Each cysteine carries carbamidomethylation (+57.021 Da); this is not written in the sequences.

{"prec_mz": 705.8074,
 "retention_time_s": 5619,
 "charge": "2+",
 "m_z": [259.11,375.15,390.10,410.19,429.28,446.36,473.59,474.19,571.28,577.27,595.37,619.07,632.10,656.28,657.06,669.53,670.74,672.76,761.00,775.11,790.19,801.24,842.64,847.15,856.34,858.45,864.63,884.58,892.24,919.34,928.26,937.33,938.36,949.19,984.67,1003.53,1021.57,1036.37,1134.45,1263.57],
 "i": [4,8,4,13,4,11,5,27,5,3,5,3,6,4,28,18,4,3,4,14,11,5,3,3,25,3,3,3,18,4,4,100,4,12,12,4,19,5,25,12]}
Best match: AGVM(ox)VPDDGYLEE
ID confidence: 0.99
Calculated mass: 1409.6021 Da
Precursor error: -1.3 ppm
Explained intensity: 51%
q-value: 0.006
Protein's organism: Schizosaccharomyces pombe
Measured neutral mass: 1409.600 Da
Residues whose order the peaks leave open: A1-M4
Marked peaks: y2-H2O (259.11) | b4 (375.15) | y3 (390.10) | b5 (474.19) | b6 (571.28) | b8 (801.24) | b9 (858.45) | y8-H2O (919.34) | y8 (937.33) | y8 iso1 (938.36) | b10 (1021.57) | y9 (1036.37) | b11 (1134.45) | b12 (1263.57)

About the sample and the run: Material from Schizosaccharomyces pombe OY26 was analysed. Sample conditions: strain: oy26; material: whole cell lysate; extract: in-gel digest with GluC. The proteins had been digested by Glu-C. Recorded with CID fragmentation (instrument: LTQ Orbitrap Elite). Fragments were measured at unit resolution, so match them within 0.5 m/z.